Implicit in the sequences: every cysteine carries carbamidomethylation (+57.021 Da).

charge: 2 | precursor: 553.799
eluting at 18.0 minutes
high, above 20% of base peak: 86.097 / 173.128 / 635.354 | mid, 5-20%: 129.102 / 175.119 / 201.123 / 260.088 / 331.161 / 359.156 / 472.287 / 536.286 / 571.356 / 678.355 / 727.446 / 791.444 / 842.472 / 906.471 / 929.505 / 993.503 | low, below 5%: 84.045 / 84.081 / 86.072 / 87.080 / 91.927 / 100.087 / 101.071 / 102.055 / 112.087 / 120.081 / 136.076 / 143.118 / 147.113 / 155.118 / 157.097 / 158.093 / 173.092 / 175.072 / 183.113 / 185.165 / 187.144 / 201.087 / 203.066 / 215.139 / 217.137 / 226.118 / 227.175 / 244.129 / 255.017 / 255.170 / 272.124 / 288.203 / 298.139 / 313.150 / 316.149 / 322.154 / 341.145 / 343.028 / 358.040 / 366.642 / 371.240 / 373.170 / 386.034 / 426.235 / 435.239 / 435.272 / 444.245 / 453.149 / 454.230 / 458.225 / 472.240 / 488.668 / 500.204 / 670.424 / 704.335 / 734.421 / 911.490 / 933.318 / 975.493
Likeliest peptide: ISDGVVTLM(ox)R - secure
Mods: oxidation on M9
Chemical formula: C46H83N13O16S
Monoisotopic mass: 1105.5801 Da
Share of listed intensity explained: 80%
Bond coverage: 9 of 9
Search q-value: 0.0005
Precursor neutral mass: 1105.583 Da
Residues the ladder does not order: none
Peak labels:
immonium L/I 86.097
y5 635.354
a2 173.128
y5-CH4SO 571.356
b2 201.123
y8-CH4SO 842.472
y9-CH4SO 929.505
y4 536.286
y9 993.503
y1 175.119
y8 906.471
y7-CH4SO 727.446
internal SDGV 359.156
y4-CH4SO 472.287
internal SDG 260.088
internal GV-CO 129.102
y7 791.444
internal DGV 272.124
a5 444.245
b4 373.170
internal SD 203.066
y3 435.239
b3-H2O 298.139
b2-H2O 183.113
b5 472.240
b3 316.149
y1-NH3 158.093
y6-CH4SO 670.424
y6 734.421
internal TL-CO 187.144
immonium R-NH3 112.087
y2 322.154
b5-H2O 454.230
y9-H2O 975.493
y3-CH4SO 371.240
internal SD-CO 175.072
internal GV 157.097
internal TL 215.139

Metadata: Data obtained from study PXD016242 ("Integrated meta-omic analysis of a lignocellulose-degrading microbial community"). The sample: organism: SEM1b microbial consortium (Ruminiclostridium thermocellum, Coprothermobacter proteolyticus, Methanothermobacter thermautotrophicus and others); material: cells from culture; medium: spruce cellulose medium; time: 13 h. Enzymatic digestion was performed using trypsin. The fragmentation method was HCD, and the measurements were made on Q Exactive.